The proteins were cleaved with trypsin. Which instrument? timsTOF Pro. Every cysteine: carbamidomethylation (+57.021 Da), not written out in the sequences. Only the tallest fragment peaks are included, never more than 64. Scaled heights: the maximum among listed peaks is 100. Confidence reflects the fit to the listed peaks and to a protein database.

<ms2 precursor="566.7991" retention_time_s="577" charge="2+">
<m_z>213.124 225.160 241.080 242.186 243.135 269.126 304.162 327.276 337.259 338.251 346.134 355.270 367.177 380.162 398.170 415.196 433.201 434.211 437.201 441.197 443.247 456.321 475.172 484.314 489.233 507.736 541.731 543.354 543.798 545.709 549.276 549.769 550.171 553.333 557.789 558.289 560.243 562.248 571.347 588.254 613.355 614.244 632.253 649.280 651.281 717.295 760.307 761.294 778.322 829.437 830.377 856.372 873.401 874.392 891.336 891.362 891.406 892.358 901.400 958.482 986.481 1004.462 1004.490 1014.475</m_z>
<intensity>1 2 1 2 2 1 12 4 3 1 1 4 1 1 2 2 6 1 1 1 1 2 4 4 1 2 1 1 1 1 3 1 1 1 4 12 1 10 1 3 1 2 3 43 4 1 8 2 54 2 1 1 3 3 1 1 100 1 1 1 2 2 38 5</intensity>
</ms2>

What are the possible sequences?
KLLESEEER (0.99)

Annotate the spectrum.
mz,ion
225.160,b2-17
242.186,b2
243.135,internal-LE
304.162,y2
327.276,a3
337.259,b3-18
355.270,b3
415.196,y3-18
433.201,y3
437.201,y7-18(2+)
443.247,internal-LLES
456.321,a4
484.314,b4
543.354,a5
553.333,b5-18
557.789,prec-18(2+)
558.289,prec-17(2+)
562.248,y4
571.347,b5
632.253,y5-17
649.280,y5
760.307,y6-18
761.294,y6-17
778.322,y6
829.437,b7
873.401,y7-18
891.406,y7
958.482,b8
986.481,y8-18
1004.490,y8

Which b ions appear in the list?
b2, b3, b4, b5, b7 and b8.

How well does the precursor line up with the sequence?
The theoretical value, m/z 566.7959, yields a relative error of +5.7 ppm.